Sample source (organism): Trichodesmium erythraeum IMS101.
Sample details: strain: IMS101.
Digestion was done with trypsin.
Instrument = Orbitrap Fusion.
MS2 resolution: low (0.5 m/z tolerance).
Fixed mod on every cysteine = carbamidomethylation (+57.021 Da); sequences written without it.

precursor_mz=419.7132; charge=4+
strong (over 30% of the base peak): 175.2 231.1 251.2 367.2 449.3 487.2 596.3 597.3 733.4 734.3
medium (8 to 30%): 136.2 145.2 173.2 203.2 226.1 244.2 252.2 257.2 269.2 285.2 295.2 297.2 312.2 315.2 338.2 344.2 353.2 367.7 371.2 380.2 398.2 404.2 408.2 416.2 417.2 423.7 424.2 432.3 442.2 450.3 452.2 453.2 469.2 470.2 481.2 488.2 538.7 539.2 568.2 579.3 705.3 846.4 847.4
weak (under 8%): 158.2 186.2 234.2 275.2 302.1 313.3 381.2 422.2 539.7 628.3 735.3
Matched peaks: 175.2 (y1 +R), 312.2 (y2 +H), 449.3 (y3 +H), 596.3 (y4 +F), 733.4 (y5 +H), 367.2 (y5++), 846.4 (y6 +I), 423.7 (y6++), 538.7 (y8++ +TE), 173.2 (b2 +TA), 302.1 (b3 +E), 416.2 (b4 +N), 487.2 (b5 +A), 158.2 (y1-NH3), 432.3 (y3-NH3), 579.3 (y4-NH3), 469.2 (b5-H2O), 470.2 (b5-NH3), 145.2 (a2), 450.3 (y3 13C), 597.3 (y4 13C), 734.3 (y5 13C), 847.4 (y6 13C)
Hits:
* TAENAITEIHFHHR (prob. 99%)
PTMs: none
Chemical formula: C73H110N24O22
Error: +0.6 ppm
Matched intensity: 55%
Bond coverage: 11 of 13
Order not fixed by the main ion series: T1-A2, T7-E8